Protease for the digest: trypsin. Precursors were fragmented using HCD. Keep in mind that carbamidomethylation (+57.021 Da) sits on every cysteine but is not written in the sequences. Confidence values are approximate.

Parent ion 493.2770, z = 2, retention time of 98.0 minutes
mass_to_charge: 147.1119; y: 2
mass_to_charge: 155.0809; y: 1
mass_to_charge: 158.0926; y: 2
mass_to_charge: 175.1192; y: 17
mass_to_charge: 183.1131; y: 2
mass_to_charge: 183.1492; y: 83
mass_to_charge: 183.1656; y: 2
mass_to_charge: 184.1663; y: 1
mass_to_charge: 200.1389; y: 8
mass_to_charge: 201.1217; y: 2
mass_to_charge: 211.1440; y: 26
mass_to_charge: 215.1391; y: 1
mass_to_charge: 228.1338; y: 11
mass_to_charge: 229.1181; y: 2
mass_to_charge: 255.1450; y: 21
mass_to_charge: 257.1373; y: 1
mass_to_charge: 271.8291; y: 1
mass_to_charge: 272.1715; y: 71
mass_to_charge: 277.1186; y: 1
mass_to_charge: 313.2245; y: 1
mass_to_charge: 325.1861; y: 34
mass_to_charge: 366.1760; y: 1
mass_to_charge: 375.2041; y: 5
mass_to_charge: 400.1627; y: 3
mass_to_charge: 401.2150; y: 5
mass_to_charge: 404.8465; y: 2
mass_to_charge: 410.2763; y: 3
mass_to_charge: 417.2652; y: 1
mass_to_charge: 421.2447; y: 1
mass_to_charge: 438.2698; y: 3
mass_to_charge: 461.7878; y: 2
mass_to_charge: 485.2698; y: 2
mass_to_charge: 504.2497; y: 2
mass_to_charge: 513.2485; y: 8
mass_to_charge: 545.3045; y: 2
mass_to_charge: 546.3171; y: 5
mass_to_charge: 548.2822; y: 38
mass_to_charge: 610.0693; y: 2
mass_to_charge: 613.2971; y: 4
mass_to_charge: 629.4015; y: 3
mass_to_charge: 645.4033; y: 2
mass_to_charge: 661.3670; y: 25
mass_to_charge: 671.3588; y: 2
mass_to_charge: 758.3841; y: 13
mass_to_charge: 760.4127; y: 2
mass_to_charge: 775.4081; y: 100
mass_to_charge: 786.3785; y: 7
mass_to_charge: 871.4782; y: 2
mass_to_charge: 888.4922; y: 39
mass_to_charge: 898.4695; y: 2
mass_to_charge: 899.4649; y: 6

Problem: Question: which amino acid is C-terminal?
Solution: It is arginine (R).

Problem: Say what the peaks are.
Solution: y1 +R (175.1192); y2 +P (272.1715); y3 +E (401.2150); y4 +F (548.2822); y5 +I (661.3670); y6 +N (775.4081); y7 +L (888.4922); b2 +PL (211.1440); b3 +N (325.1861); b4 +I (438.2698); y1-NH3 (158.0926); y2-NH3 (255.1450); y6-NH3 (758.3841); b4-NH3 (421.2447); a2 (183.1492); a4 (410.2763); internal LN-CO (200.1389); internal LN (228.1338); internal FE (277.1186); internal NIF (375.2041)

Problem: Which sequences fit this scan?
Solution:
1. PLNIFEPR (0.99)